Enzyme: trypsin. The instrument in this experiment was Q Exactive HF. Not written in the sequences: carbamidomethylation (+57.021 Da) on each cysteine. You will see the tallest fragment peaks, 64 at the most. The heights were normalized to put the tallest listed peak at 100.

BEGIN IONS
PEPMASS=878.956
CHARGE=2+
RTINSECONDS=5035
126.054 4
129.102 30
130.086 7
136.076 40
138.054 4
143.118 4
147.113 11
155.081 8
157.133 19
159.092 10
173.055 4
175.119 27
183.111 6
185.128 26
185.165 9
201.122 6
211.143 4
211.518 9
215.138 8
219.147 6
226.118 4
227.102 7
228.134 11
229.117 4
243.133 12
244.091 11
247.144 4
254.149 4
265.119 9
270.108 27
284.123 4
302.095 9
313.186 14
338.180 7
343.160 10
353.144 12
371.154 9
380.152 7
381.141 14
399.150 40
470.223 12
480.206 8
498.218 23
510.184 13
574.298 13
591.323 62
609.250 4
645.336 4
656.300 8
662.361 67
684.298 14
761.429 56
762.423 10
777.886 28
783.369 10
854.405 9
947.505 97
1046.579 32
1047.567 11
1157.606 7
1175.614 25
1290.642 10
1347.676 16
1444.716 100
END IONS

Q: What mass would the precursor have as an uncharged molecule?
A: 1755.897 Da, found by subtracting 1.00728 from the m/z and multiplying the difference by 2.

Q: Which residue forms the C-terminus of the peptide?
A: Arginine [R].

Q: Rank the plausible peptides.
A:
- IAQPGDEVWVAPGVYR - 99%

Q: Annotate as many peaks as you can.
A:
| m/z | ion |
|---|---|
| 136.076 | Imm-Y |
| 155.081 | internal PG |
| 157.133 | a2 |
| 159.092 | Imm-W |
| 173.055 | internal GD |
| 175.119 | y1 |
| 185.128 | b2 |
| 201.122 | internal EV-CO |
| 226.118 | internal QP |
| 229.117 | internal EV |
| 254.149 | internal PGV |
| 270.108 | internal PGD |
| 302.095 | internal GDE |
| 313.186 | b3 |
| 338.180 | y2 |
| 399.150 | internal PGDE |
| 498.218 | internal PGDEV |
| 574.298 | y5-NH3 |
| 591.323 | y5 |
| 645.336 | y6-NH3 |
| 662.361 | y6 |
| 684.298 | internal PGDEVW |
| 761.429 | y7 |
| 777.886 | y14-H2O^2+ |
| 947.505 | y8 |
| 1046.579 | y9 |
| 1157.606 | y10-H2O |
| 1175.614 | y10 |
| 1290.642 | y11 |
| 1347.676 | y12 |
| 1444.716 | y13 |

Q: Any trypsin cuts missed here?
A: None.

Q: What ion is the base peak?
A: At m/z 1444.716 the ion is y13, which denotes the last 13 residues (PGDEVWVAPGVYR), charge 1+.

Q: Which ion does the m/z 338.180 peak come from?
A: The peak at m/z 338.180 is assigned to y2, which represents the last 2 residues (YR), charge 1+.